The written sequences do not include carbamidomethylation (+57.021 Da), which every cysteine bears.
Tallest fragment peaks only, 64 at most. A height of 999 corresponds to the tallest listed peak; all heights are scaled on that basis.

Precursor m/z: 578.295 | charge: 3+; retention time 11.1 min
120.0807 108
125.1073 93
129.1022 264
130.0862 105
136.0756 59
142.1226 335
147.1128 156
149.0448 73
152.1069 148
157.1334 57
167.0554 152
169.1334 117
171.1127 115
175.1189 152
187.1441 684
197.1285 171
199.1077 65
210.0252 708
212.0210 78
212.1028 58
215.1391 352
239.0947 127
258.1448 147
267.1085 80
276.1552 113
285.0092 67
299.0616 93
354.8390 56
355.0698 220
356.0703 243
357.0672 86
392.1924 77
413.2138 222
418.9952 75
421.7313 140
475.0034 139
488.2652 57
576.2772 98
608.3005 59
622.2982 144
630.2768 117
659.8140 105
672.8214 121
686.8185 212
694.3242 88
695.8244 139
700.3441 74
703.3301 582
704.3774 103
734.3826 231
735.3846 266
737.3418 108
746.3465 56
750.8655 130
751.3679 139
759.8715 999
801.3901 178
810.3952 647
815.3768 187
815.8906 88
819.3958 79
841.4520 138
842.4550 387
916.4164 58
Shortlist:
* LTLSMRPDDKYHEK (prob. 99%)
Matched intensity: 49%; Bonds covered: 10 of 13
Fragment assignments:
y1+: 147.1128
y2+: 276.1552
y3+: 413.2138
y4+: 576.2772
y5+: 704.3774
y6+: 819.3958
y10++: 659.8140
y11++: 703.3301
y12++: 759.8715
y13++: 810.3952
b2+: 215.1391
y1-H2O+: 129.1022
y1-NH3+: 130.0862
y2-H2O+: 258.1448
y6-H2O+: 801.3901
y7-H2O+: 916.4164
y11-H2O++: 694.3242
y12-H2O++: 750.8655
b2-H2O+: 197.1285
a2+: 187.1441
int HE: 267.1085
int LSMR: 488.2652
imm(Y): 136.0756
y12-H2O++ isotope: 751.3679

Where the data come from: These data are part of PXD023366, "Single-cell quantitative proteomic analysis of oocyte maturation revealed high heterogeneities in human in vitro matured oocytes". The sample is from Homo sapiens. Recorded for this sample: material: oocyte (single cell); time: metaphase II; treatment: in vitro maturation. Proteins were cut into peptides with trypsin. For these measurements the instrument was Q Exactive HF and fragmentation was done by HCD.